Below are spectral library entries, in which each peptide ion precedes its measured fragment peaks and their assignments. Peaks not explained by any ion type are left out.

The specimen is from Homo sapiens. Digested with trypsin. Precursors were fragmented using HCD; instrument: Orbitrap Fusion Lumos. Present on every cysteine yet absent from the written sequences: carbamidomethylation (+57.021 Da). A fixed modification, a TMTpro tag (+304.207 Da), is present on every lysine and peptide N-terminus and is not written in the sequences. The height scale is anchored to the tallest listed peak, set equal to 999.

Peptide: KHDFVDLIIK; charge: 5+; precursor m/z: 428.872
110.071,30 (immonium H) / 120.081,111 (immonium F)
282.705,35 (y2^2) / 292.196,114 (b2^3)
305.214,72 (tag ion) / 330.539,667 (b3^3)
369.262,119 (b1^2) / 379.562,278 (b4^3)
412.585,66 (b5^3) / 437.792,158 (b2^2)
450.927,644 (b6^3) / 451.320,999 (y1)
495.305,561 (b3^2) / 564.404,308 (y2)
568.839,191 (b4^2) / 618.373,69 (b5^2)
666.882,22 (b6-18^2) / 675.886,758 (b6^2)
732.428,36 (b7^2) / 732.930,38 (b7^2 13C)
How sure: 99%

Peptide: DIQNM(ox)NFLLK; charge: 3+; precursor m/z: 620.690
120.081,172 (immonium F) / 262.086,123 (NM(ox) internal)
305.214,68 (tag ion) / 376.129,69 (NM(ox)N internal)
420.242,291 (b1) / 451.320,840 (y1)
505.331,45 (a2) / 533.326,364 (b2)
564.405,999 (y2) / 633.390,50 (a3)
661.385,717 (b3) / 677.489,512 (y3)
758.401,51 (b4-17) / 775.428,380 (b4)
824.557,104 (y4) / 922.463,94 (b5)
938.600,56 (y5) / 1036.505,108 (b6)
How sure: 99%

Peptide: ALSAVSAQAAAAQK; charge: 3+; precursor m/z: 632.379
271.140,124 (AQA internal) / 287.135,259 (SAQ internal)
305.214,457 (tag ion) / 325.713,88 (y3^2)
358.173,72 (SAQA internal) / 376.252,90 (b1)
451.320,789 (y1) / 489.336,149 (b2)
562.353,238 (y2-17) / 576.367,286 (b3)
579.379,631 (y2) / 619.411,77 (a4)
629.397,122 (b4-18) / 647.405,999 (b4)
650.416,731 (y3) / 721.454,700 (y4)
746.474,889 (b5) / 792.490,424 (y5)
815.497,349 (b6-18) / 833.507,333 (b6)
863.528,196 (y6) / 886.532,166 (b7-18)
904.543,253 (b7) / 1032.602,165 (b8)
How sure: 99%

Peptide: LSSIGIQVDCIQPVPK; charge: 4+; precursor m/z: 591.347
169.134,128 (PV-28 internal) / 197.128,34 (PV internal)
200.139,14 (QV-28 internal) / 228.134,18 (QV internal)
242.150,40 (IQ internal) / 246.127,34 (CI-28 internal)
274.122,16 (CI internal) / 274.690,138 (y2^2)
276.065,79 (DC internal) / 299.171,23 (GIQ internal)
305.214,37 (tag ion) / 325.187,32 (QPV internal)
343.161,44 (QVD internal) / 375.133,49 (VDC internal)
389.149,31 (DCI internal) / 402.180,22 (CIQ internal)
418.299,62 (b1) / 451.321,114 (y1)
503.192,23 (QVDC internal) / 505.331,41 (b2)
517.207,23 (DCIQ internal) / 548.373,999 (y2)
574.352,73 (b3-18) / 647.441,21 (y3)
677.452,28 (a4) / 687.436,34 (b4-18)
705.447,134 (b4) / 744.494,125 (y4)
762.468,586 (b5) / 847.558,20 (a6)
855.526,17 (y5-17) / 875.552,211 (b6)
1003.610,100 (b7) / 1102.677,22 (b8)
1217.703,32 (b9)
How sure: 99%